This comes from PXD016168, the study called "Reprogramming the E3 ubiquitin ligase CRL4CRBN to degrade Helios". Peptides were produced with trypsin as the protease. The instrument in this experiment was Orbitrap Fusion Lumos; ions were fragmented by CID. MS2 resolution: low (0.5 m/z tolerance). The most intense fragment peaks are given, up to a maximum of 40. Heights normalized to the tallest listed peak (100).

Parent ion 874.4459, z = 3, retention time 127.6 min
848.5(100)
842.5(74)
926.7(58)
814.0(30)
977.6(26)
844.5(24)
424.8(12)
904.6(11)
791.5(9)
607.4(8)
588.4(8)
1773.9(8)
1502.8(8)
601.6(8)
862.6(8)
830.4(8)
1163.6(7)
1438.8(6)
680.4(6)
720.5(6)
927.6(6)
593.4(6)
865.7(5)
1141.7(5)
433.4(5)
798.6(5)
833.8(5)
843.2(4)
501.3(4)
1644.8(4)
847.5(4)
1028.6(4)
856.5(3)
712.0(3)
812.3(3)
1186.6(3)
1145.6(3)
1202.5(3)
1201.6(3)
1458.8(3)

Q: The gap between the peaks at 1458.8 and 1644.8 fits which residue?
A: Difference 186.0, in line with tryptophan (W) (residue mass 186.1).

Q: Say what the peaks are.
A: y2 433.4, y3 593.4, y4 680.4, y6 848.5, y6++ 424.8, y7 977.6, y8 1163.6, y11 1438.8, b3 501.3, b4 588.4, b6 798.6, b7 926.7, b12 1458.8, b13 1644.8, b14 1773.9, y6-H2O 830.4, y8-H2O 1145.6, b13-H2O++ 814.0, b7 isotope 927.6

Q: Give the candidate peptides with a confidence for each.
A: [+229.1629]-SLASPLQPC[+57.0215]SSTWEPASC[+57.0215]GK[+229.1629]
Estimated probability: 99%